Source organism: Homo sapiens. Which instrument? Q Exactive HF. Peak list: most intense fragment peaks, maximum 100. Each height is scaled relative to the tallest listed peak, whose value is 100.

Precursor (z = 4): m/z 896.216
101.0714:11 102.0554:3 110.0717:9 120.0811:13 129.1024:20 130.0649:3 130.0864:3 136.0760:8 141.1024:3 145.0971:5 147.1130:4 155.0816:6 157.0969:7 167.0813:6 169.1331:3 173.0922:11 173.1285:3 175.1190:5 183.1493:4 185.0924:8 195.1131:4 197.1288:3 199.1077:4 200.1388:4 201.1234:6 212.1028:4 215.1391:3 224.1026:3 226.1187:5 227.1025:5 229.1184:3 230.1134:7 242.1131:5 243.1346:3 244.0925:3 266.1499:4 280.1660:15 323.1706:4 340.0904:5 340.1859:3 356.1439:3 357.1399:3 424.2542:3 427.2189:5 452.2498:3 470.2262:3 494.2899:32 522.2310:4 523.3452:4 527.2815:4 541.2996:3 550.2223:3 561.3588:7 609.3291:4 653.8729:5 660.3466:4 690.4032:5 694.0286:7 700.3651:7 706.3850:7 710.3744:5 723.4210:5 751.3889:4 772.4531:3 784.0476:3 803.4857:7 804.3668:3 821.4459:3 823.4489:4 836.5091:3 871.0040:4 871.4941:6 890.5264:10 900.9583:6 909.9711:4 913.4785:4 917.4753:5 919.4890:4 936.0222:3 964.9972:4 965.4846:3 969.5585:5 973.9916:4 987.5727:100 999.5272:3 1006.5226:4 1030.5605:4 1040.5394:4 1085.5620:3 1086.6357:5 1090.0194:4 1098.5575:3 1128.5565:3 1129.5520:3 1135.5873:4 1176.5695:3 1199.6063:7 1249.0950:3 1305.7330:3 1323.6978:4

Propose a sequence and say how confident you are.
TAS[+79.9663]PLPLRPDAPVEKSPEETATQVPSLESLTLK - fairly high

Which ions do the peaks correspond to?
imm. Q 101.0714, imm. E 102.0554, y(1)-H2O 129.1024, y(1)-NH3 130.0864, a(2) 145.0971, y(1) 147.1130, b(2)-H2O 155.0816, int(SP-CO) 157.0969, int(SP-H2O) 167.0813, int(PV-CO) 169.1331, b(2) 173.0922, int(SL-CO) 173.1285, int(SP) 185.0924, int(PV) 197.1288, int(PE-CO) 199.1077, int(SL) 201.1234, int(TQ-H2O) 212.1028, int(LT) 215.1391, int(PE) 227.1025, int(VE) 229.1184, int(TQ) 230.1134, b(3)-H3PO4 242.1131, int(LE) 243.1346, b(3) 340.0904, int(PEE) 356.1439, int(PSLE) 427.2189, b(5)-H3PO4 452.2498, y(9)++ 494.2899, a(5) 522.2310, int(PVEKS) 541.2996, b(5) 550.2223, y(5) 561.3588, y(6) 690.4032, y(7) 803.4857, b(16)-H3PO4++ 821.4459, y(8) 890.5264, b(17)-H2O++ 909.9711, y(17)-NH3++ 913.4785, y(18)++ 965.4846, y(9)-H2O 969.5585, y(9) 987.5727, b(10)-H3PO4 1030.5605, y(20)-NH3++ 1085.5620, y(10) 1086.6357, b(20)-NH3++ 1090.0194, b(20)++ 1098.5575, b(10) 1128.5565, b(10) iso1 1129.5520, b(22)-H3PO4++ 1135.5873, b(11) 1199.6063

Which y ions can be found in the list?
y1, y5, y6, y7, y8, y9, y10 and y18.

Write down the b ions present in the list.
b2, b3, b5, b10, b11 and b20.

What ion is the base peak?
That's y(9) at m/z 987.5727, in other words the last 9 residues (PSLESLTLK), charge 1+.

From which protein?
Chromodomain-helicase-DNA-binding protein 8 (CHD8, Q9HCK8), residues 1993 to 2025.